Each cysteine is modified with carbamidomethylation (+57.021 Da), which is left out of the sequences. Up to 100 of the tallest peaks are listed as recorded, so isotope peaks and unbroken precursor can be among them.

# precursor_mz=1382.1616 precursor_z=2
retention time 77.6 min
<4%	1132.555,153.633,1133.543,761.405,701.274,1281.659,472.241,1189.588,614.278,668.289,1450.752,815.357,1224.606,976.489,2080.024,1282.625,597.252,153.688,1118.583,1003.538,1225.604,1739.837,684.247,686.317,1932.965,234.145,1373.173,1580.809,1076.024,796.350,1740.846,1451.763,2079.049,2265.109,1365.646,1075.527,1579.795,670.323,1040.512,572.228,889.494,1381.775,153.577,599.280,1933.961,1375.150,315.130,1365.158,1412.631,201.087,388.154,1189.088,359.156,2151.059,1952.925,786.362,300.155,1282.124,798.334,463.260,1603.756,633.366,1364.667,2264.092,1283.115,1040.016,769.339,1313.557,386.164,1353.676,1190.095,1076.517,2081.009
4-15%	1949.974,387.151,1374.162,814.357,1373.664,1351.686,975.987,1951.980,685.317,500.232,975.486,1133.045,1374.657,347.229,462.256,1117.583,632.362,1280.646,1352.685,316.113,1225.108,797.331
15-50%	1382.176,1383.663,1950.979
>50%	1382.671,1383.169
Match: AEDAINAEPLCEVAYNNKEGIDLSK (very strong)
Error: +0.6 ppm; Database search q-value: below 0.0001; Observed mass: 2762.309 Da; Residues the ladder does not order: A1-E2, P9-L10, G20-I21, S24-K25
Peak assignments:
234.145: y(2) +SK
347.229: y(3) +L
462.256: y(4) +D
632.362: y(6) +GI
761.405: y(7) +E
889.494: y(8) +K
1003.538: y(9) +N
1117.583: y(10) +N
1280.646: y(11) +Y
1351.686: y(12) +A
1450.752: y(13) +V
1579.795: y(14) +E
1739.837: y(15) +C
1949.974: y(17) +PL
975.486: y(17)²⁺
1040.016: y(18)²⁺ +E
1075.527: y(19)²⁺ +A
2264.092: y(20) +N
1132.555: y(20)²⁺
1189.088: y(21)²⁺ +I
1224.606: y(22)²⁺ +A
1282.124: y(23)²⁺ +D
201.087: b(2) +AE
316.113: b(3) +D
387.151: b(4) +A
500.232: b(5) +I
614.278: b(6) +N
685.317: b(7) +A
814.357: b(8) +E
1313.557: b(12)
1412.631: b(13) +V
597.252: b(6)-NH3
668.289: b(7)-NH3
796.350: b(8)-H2O
797.331: b(8)-NH3
359.156: a(4)
472.241: a(5)
786.362: a(8)
1373.664: precursor-NH3²⁺
300.155: int. DAI
315.130: int. NAE
670.323: int. PLCEVA
388.154: b(4) 13C
463.260: y(4) 13C
633.366: y(6) 13C
686.317: b(7) 13C
798.334: b(8)-NH3 13C
815.357: b(8) 13C
975.987: y(17)²⁺ 13C
976.489: y(17)²⁺ 13C2
1040.512: y(18)²⁺ 13C
1076.024: y(19)²⁺ 13C
1076.517: y(19)²⁺ 13C2
1118.583: y(10) 13C
1189.588: y(21)²⁺ 13C
1190.095: y(21)²⁺ 13C2
1225.108: y(22)²⁺ 13C
1225.604: y(22)²⁺ 13C2
1281.659: y(11) 13C
1282.625: y(23)²⁺ 13C
1352.685: y(12) 13C
1374.162: precursor-NH3²⁺ 13C
1374.657: precursor-NH3²⁺ 13C2
1375.150: precursor-NH3²⁺ 13C3
1451.763: y(13) 13C
1580.809: y(14) 13C
1740.846: y(15) 13C
1950.979: y(17) 13C
1951.980: y(17) 13C2
2265.109: y(20) 13C

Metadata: The sample was digested using trypsin. Fragmentation was carried out by HCD, with Orbitrap Exploris 480 as the instrument.